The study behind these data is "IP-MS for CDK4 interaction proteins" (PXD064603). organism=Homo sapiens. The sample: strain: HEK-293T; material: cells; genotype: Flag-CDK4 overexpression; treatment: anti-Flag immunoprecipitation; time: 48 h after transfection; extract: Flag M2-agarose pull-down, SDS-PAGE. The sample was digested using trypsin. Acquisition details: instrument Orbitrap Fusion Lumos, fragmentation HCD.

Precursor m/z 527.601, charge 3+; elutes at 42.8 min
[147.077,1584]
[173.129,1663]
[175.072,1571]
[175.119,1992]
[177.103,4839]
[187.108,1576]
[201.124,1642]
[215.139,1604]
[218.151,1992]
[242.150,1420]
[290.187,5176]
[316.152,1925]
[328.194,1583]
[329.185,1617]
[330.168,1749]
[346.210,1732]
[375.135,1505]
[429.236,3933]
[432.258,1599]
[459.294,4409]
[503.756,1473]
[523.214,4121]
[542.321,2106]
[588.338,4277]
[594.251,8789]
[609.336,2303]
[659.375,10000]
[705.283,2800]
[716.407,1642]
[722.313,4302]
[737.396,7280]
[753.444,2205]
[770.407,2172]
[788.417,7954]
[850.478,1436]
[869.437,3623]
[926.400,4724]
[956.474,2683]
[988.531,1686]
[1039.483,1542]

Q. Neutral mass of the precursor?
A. The neutral mass is 1579.781 Da, from (m/z − 1.00728) × 3.

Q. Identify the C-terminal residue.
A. Lysine [K].

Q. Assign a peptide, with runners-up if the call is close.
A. SSMSVTSLEAELQAK, probability 0.99

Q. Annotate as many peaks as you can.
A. 659.375 -> y6; 788.417 -> y7; 459.294 -> y4; 588.338 -> y5; 770.407 -> y7-H2O; 218.151 -> y2; 330.168 -> int. SLE; 346.210 -> y3; 988.531 -> y9; 201.124 -> y2-NH3; 329.185 -> y3-NH3; 147.077 -> a2; 175.072 -> b2; 375.135 -> b4-H2O

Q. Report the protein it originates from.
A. Sideroflexin-1 (SFXN1, Q9H9B4), residues 291 to 305.

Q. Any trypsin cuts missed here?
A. Count: 0.

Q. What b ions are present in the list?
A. b2.

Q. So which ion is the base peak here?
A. m/z 659.375 corresponds to y6, i.e. the last 6 residues (AELQAK), charge 1+.